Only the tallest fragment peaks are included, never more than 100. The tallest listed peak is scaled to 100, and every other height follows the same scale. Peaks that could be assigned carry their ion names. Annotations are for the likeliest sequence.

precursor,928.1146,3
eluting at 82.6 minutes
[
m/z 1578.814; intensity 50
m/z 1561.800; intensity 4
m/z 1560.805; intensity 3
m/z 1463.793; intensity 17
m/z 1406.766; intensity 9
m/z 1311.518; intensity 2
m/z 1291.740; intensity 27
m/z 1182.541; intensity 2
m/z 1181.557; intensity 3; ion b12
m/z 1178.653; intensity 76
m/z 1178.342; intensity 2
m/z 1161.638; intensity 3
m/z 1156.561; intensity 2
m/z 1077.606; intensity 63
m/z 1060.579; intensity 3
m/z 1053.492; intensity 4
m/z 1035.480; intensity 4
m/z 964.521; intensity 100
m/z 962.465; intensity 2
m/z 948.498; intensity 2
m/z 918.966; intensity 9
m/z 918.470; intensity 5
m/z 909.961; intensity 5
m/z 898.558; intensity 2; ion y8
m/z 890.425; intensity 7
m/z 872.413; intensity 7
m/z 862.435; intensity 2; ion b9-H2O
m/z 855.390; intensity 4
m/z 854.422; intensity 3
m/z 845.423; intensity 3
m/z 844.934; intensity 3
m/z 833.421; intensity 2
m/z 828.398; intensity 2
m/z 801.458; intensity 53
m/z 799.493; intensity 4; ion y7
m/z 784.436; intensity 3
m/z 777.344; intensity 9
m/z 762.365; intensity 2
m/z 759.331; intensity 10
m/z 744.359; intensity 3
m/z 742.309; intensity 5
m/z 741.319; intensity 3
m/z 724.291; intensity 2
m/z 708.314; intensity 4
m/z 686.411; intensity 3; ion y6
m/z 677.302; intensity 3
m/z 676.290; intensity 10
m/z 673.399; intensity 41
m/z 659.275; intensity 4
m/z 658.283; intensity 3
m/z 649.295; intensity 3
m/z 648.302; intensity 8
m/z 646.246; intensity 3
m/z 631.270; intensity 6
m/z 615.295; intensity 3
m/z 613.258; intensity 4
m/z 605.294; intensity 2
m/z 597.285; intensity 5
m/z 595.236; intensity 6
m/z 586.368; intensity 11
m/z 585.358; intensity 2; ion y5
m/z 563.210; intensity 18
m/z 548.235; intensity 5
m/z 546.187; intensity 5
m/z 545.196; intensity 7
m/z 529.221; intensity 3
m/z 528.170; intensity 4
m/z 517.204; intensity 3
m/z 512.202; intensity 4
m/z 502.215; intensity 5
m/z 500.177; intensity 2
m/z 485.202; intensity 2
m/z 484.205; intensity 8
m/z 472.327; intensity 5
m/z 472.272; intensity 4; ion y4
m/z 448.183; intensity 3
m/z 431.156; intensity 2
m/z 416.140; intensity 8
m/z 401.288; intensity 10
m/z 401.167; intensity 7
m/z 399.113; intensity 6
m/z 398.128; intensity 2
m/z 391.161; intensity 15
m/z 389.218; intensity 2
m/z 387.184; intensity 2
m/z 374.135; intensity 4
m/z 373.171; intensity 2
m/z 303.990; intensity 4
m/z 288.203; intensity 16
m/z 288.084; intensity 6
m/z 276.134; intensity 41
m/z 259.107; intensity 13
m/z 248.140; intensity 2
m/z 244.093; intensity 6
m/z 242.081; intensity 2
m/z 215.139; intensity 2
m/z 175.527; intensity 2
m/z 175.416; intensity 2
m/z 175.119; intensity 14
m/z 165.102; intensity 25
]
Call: AADTLSALHGDEQDSEDEVLTLPEVK
Match probability: 0.60
Could also be: another sequence or form (0.40)
Measured neutral mass: 2781.322 Da
Probably co-isolated: FQDGDLTLYQSNAILR, charge 2, m/z 927.47; its peaks: y1 175.119, b2 276.134, y2 288.203, b3 391.161, y3 401.288, b4 448.183, y4 472.327, b5 563.210, y5 586.368, y6 673.399, b6 676.290, b7 777.344, y7 801.458, b8 890.425, y8 964.521, b9 1053.492, y9 1077.606, y10 1178.653, y11 1291.740, y12 1406.766, y13 1463.793, y14 1578.814

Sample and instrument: The sample material stems from Bos taurus. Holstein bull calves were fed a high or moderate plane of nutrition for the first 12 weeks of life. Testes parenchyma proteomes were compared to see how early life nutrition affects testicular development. Sample conditions: material: testes parenchyma. The digesting enzyme was trypsin. Recorded with HCD fragmentation (instrument: Q Exactive).